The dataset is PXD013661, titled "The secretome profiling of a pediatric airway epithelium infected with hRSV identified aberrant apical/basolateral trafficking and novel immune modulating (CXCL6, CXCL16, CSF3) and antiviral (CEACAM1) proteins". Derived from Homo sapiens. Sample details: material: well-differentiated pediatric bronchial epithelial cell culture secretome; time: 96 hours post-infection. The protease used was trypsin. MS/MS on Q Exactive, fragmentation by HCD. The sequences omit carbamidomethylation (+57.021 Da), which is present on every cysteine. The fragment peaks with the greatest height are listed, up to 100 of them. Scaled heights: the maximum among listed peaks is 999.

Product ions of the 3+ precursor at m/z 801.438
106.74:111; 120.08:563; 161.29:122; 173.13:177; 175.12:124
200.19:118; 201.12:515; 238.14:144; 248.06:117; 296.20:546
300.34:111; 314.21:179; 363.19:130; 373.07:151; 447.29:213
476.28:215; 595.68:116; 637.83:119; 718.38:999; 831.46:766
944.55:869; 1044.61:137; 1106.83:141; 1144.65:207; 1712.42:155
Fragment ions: 175.12 -> y1 +R, 363.19 -> y3 +TS, 476.28 -> y4 +L, 718.38 -> y6 +NQ, 831.46 -> y7 +L, 944.55 -> y8 +I, 1144.65 -> y10 +TV, 201.12 -> b2 +LS, 314.21 -> b3 +L, 296.20 -> b3-H2O, 173.13 -> a2, 120.08 -> imm F
Top hit: LSLLEEPGNGTFTVILNQLTSR (good, 90%)
Modifications: none; Elemental formula: C106H176N28O35; Calculated monoisotopic mass: 2401.2853 Da; Matched intensity: 75%; Bond coverage: 9 of 21; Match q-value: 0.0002; Order taken from the database: L1-S2, L4-F12, T13-V14, N17-Q18, T20-S21